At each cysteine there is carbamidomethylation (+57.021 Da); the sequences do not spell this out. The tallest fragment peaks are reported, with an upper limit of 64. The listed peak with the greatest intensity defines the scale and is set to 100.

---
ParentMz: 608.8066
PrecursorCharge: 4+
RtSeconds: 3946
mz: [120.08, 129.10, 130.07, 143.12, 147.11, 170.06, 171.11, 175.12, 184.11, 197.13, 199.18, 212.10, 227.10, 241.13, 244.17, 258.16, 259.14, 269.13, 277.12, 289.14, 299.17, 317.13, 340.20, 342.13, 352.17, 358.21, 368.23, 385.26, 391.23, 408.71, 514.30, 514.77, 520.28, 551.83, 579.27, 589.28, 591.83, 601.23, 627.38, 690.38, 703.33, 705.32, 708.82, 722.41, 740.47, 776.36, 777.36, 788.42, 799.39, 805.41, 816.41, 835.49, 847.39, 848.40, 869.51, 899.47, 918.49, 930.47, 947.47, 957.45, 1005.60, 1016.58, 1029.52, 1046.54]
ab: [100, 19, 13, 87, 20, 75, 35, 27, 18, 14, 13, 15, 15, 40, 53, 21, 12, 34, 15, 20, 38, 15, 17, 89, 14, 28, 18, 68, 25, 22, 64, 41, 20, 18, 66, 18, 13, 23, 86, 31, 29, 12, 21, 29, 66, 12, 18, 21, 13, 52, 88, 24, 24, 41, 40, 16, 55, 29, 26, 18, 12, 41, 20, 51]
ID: THHNVGGLPEDMQFELIEPLR
How sure: 0.99
Molecular formula: C107H166N30O33S
Calculated mass: 2431.1954 Da
Error: +0.8 ppm
Bonds covered: 11 of 20
Protein: GMP synthase [glutamine-hydrolyzing] (guaA, A0A857DLK2)
Residues: 342-362
Measured neutral mass: 2431.197 Da
Ions assigned: {"y1 +R": 175.12, "y3 +PL": 385.26, "y4 +E": 514.30, "y5 +I": 627.38, "y6 +L": 740.47, "y7 +E": 869.51, "y8 +F": 1016.58, "b5": 589.28, "b7 +GG": 703.33, "b7++": 352.17, "b8 +L": 816.41, "b8++": 408.71, "b11++ +PED": 579.27, "b13++ +MQ": 708.82, "y3-NH3": 368.23, "a8": 788.42, "internal PED": 342.13, "internal PEDMQ": 601.23, "imm(F)": 120.08}

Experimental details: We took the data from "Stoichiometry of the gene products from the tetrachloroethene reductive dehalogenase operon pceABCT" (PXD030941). Organism: Dehalobacter restrictus. The sample was digested using trypsin. Fragmentation by HCD; spectra measured on Orbitrap Exploris 480.